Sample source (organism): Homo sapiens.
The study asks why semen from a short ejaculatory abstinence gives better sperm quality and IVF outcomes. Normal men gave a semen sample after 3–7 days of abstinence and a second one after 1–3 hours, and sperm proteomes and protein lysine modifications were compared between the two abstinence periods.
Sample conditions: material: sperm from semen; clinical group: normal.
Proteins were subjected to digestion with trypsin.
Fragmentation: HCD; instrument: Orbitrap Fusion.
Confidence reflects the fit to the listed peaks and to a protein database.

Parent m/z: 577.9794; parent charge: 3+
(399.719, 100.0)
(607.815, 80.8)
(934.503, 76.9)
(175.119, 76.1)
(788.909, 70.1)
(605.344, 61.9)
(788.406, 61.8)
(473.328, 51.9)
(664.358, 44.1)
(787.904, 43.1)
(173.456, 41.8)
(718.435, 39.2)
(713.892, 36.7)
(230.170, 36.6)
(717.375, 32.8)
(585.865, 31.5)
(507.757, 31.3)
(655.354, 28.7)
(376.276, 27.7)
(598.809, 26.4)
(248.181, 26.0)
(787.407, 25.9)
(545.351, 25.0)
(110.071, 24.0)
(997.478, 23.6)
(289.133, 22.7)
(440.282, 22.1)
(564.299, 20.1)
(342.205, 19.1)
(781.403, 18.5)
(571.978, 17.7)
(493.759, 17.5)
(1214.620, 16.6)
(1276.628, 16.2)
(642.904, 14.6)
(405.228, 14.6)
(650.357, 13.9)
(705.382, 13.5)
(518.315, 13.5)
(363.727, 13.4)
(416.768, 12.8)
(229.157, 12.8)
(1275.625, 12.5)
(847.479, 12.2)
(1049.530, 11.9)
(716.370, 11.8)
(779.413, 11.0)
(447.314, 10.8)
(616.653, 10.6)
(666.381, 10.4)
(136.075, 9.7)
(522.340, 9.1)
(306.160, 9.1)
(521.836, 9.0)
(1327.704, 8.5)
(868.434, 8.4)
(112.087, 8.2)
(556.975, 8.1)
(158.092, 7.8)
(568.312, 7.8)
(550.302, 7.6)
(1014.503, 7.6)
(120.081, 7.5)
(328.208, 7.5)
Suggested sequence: [+229.1629]-ARPEDSELSIVMR (secure)
Formula: C70[13C]4H127N20[15N]O24S
Precursor error: -1.4 ppm
Matched intensity: 61%
Protein: Dynein axonemal heavy chain 8 (DNAH8, Q96JB1)
Position in protein: 2037-2049
Species: Homo sapiens
Measured neutral mass: 1730.916 Da
Residues whose order the peaks leave open: P3-E4
Assigned peaks: 112.087 (immonium R-17); 158.092 (y1-17); 175.119 (y1); 229.157 (b2^2); 230.170 (cleaved tag); 289.133 (y2-17); 306.160 (y2); 342.205 (b4^2); 399.719 (b5^2); 405.228 (y3); 440.282 (b2-17); 507.757 (b7^2); 518.315 (y4); 564.299 (b8^2); 571.978 (p-18^3); 598.809 (b9-18^2); 605.344 (y5); 607.815 (b9^2); 655.354 (b10-18^2); 664.358 (b10^2); 666.381 (b4-17); 705.382 (b11-17^2); 713.892 (b11^2); 716.370 (y12^2); 718.435 (y6); 779.413 (b12^2); 781.403 (b5-17); 847.479 (y7); 868.434 (b6-17); 934.503 (y8); 997.478 (b7-17); 1014.503 (b7); 1049.530 (y9); 1214.620 (b9); 1275.625 (y11); 1276.628 (y11 isotope); 1327.704 (b10)